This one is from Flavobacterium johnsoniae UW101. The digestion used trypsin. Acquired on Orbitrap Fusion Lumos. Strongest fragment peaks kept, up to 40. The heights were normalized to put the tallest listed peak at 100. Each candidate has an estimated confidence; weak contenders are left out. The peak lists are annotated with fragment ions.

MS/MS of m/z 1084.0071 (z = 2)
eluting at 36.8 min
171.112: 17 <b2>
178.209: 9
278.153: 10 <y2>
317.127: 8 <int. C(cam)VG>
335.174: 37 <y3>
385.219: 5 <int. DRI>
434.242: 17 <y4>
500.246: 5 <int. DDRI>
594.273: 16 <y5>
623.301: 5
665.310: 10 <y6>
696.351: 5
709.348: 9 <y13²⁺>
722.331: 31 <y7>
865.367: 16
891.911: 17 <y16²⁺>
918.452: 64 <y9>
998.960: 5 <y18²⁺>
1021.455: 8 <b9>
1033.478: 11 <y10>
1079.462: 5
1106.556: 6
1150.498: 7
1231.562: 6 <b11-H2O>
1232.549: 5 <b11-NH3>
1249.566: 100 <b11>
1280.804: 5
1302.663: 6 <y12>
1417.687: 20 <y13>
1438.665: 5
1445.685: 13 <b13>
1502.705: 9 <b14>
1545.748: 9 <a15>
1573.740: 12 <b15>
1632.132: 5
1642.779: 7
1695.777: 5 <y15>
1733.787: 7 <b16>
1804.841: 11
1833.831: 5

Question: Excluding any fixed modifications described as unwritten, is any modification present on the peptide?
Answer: Yep: carbamidomethylation on C16.

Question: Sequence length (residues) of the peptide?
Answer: 20 amino acid residues.

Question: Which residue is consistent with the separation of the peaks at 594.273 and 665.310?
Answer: It works out to 71.037, which fits alanine (A) (residue mass 71.037).

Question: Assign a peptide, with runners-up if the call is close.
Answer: VAVDSYDDRIDPVGAC(cam)VGMK
Reliability: 0.99